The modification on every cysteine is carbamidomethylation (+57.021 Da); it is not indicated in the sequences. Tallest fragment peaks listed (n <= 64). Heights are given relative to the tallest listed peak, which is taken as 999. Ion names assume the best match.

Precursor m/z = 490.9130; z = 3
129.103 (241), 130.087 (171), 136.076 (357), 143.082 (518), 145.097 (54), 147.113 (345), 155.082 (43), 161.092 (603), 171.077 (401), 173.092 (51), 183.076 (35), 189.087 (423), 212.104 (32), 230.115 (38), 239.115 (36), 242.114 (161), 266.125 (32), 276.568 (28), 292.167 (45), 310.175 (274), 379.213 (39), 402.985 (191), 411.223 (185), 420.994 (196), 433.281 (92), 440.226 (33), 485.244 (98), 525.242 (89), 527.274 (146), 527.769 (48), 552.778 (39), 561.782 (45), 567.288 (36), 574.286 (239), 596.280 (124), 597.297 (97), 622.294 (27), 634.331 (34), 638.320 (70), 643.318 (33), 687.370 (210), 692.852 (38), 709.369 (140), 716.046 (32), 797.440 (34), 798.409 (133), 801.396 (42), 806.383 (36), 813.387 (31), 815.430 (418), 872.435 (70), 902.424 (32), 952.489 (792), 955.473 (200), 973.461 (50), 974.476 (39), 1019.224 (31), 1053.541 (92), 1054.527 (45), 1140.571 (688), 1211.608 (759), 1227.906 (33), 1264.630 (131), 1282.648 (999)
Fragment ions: {"129.103": "y1-H2O", "130.087": "y1-NH3", "136.076": "immonium Y", "143.082": "internal AA", "145.097": "internal TA-CO", "147.113": "y1", "155.082": "internal TA-H2O", "161.092": "a2", "171.077": "b2-H2O", "173.092": "internal TA", "189.087": "b2", "212.104": "internal AAS-H2O", "230.115": "internal AAS", "239.115": "internal TH", "242.114": "b3-H2O", "266.125": "internal HQ", "292.167": "y2-H2O", "310.175": "y2", "411.223": "y3", "440.226": "b9-H2O++", "527.274": "y8++", "561.782": "y9-H2O++", "574.286": "y4", "597.297": "y10-H2O++", "687.370": "y5", "798.409": "y6-NH3", "815.430": "y6", "952.489": "y7", "1053.541": "y8", "1140.571": "y9", "1211.608": "y10", "1264.630": "y11-H2O", "1282.648": "y11"}
Candidate: STAASTHQLYTYK (very strong)
Chemical formula: C65H99N17O22
Monoisotopic mass: 1469.7151 Da
Matched intensity: 81%
Bond coverage: 11 of 12
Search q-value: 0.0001
Order not shown by the fragments: S1-T2

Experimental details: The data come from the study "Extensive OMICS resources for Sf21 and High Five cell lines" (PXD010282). The study's record names Spodoptera frugiperda and Trichoplusia ni. Sample conditions: strain: High Five; material: cells; extract: tryptic peptides, high pH reversed-phase prefractionated; method: MaxQuant Andromeda peak list, HCD FTMS. Digestion was done with trypsin. Note that fragments of known charge are reported as if singly charged.